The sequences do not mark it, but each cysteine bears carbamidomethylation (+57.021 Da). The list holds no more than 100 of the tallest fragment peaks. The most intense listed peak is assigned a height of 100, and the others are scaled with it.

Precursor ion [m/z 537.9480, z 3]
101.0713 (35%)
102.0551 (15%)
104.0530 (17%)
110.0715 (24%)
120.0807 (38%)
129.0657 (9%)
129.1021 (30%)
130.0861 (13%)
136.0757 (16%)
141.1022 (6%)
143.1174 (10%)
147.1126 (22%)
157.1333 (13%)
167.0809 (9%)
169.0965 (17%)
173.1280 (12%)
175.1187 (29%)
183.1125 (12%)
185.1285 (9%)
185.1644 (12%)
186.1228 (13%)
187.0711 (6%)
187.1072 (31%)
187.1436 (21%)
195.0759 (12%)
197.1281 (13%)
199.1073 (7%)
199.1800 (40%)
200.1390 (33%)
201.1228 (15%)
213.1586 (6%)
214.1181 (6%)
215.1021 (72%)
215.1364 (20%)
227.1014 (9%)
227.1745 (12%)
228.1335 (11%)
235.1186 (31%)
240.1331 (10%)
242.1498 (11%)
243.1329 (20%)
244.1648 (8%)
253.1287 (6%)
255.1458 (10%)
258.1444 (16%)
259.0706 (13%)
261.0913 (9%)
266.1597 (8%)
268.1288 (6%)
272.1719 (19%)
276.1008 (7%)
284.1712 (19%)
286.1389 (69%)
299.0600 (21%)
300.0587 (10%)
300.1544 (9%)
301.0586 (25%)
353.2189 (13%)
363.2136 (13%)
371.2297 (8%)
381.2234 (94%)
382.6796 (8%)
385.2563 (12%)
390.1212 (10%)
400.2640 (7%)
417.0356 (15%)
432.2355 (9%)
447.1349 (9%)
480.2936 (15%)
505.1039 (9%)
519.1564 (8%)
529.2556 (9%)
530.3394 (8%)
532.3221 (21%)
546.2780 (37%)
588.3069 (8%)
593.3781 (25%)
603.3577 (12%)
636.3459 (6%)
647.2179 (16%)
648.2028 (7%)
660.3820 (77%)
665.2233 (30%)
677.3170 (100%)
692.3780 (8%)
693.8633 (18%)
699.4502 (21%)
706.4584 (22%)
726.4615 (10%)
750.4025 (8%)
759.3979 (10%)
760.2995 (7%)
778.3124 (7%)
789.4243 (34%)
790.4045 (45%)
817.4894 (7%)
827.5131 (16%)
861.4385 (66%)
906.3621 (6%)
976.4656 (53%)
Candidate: QM[Oxidation]MEELQIIVPHK (prob. 0.95)
Formula: C70H118N18O21S2
Calculated mass: 1610.8160 Da
Precursor error: +3.8 ppm
Matched intensity: 25%
Bond coverage: 10 of 12
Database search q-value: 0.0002
Precursor neutral mass: 1610.822 Da
Residues the ladder does not order: Q1-M2
Peak annotations: a1 at 101.0713; immonium E at 102.0551; immonium M at 104.0530; immonium H at 110.0715; y1-H2O at 129.1021; y1-NH3 at 130.0861; y1 at 147.1126; b2-NH3 at 259.0706; y2-H2O at 266.1597; b2 at 276.1008; y2 at 284.1712; y3-H2O at 363.2136; y3 at 381.2234; b3-NH3 at 390.1212; y4 at 480.2936; b4-NH3 at 519.1564; y5 at 593.3781; y10^2 at 603.3577; b5-H2O at 647.2179; b5-NH3 at 648.2028; b5 at 665.2233; y6 at 706.4584; b6-H2O at 760.2995; b6 at 778.3124; y7-NH3 at 817.4894; b7 at 906.3621

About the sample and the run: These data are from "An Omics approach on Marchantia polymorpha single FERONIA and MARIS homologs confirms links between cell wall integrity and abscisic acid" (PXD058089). Organism: Marchantia polymorpha. Sample conditions: run type: fraction series; material: thallus with rhizoids; pooled conditions: Tak-1, Tak-2, Mpfer-1, Mpmri-1; extract: strong cation exchange fractionation; fraction: SCX fraction 8. The digest was prepared with trypsin. Fragmentation by HCD; spectra measured on Q Exactive Plus.